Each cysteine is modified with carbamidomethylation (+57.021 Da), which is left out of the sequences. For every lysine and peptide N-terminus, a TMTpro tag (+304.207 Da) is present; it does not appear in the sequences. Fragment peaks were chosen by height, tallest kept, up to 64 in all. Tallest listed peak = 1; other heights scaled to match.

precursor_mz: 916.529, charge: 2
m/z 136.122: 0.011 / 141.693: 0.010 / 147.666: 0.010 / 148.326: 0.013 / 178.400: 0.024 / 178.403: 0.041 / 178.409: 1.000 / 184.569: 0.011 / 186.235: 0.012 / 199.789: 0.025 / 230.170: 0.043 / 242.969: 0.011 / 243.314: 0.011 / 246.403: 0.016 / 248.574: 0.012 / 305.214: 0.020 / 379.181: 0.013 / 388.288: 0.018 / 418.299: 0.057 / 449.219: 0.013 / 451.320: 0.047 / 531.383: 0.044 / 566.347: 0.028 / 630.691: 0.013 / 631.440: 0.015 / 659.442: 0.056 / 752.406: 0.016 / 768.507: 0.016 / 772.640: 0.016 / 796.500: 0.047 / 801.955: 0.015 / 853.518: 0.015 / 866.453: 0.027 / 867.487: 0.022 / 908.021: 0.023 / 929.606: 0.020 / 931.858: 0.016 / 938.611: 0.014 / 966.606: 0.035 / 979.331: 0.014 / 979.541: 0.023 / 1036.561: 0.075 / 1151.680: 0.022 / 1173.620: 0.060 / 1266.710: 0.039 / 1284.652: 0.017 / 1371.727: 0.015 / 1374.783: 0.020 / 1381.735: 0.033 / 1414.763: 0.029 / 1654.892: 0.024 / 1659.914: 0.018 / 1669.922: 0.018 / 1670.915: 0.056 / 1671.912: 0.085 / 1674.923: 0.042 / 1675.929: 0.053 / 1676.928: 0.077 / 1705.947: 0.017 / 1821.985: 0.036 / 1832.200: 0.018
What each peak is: 1036.561 -> y7; 1173.620 -> y8; 418.299 -> b1; 659.442 -> b3; 796.500 -> b4; 451.320 -> y1; 531.383 -> b2; 1266.710 -> b9; 966.606 -> b6; 1381.735 -> b10; 1414.763 -> y10; 566.347 -> y2; 866.453 -> y5; 908.021 -> prec-NH3^2+; 979.541 -> y6; 1151.680 -> b8; 305.214 -> intact tag; 1284.652 -> y9-NH3; 768.507 -> a4; 752.406 -> y4; 631.440 -> a3; 853.518 -> b5; 938.611 -> a6
Top candidate: LLQHGINADDK (very strong)
Modifications: only the fixed ones; Chemical formula: C68[13C]14H136N18[15N]4O24; Theoretical neutral mass: 1831.0449 Da; Matched intensity: 29%; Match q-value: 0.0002; Taxon: Homo sapiens; Order not fixed by the main ion series: none

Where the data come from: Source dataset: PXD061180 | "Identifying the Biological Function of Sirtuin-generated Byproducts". The specimen is from Homo sapiens. Recorded for this sample: strain: HCT116; material: cell lysate; extract: soluble fraction after 48-58 °C heat gradient; multiplexed treatments: water control, O-acetyl-ADP-ribose, ADP-ribose, nicotinamide, NAD, AMP (1 mM each). Proteolytic enzyme: trypsin. The spectra come from Orbitrap Fusion Lumos, and fragmentation was by HCD.